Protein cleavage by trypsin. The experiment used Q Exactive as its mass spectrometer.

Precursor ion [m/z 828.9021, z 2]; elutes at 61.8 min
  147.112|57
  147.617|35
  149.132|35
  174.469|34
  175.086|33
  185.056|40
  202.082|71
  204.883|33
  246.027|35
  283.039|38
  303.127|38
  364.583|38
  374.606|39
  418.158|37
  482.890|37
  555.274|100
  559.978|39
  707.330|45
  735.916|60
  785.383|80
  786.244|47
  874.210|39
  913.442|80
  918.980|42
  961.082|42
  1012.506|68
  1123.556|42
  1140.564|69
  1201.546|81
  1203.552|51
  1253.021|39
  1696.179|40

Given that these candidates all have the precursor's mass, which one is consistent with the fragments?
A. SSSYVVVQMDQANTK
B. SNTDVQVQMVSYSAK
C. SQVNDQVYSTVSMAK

Chosen: B (SNTDVQVQMVSYSAK).

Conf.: 99%
Peak annotations:
147.112  y1
185.056  b2-NH3
202.082  b2
303.127  b3
418.158  b4
555.274  y5
785.383  y7
913.442  y8
1012.506  y9
1123.556  y10-NH3
1140.564  y10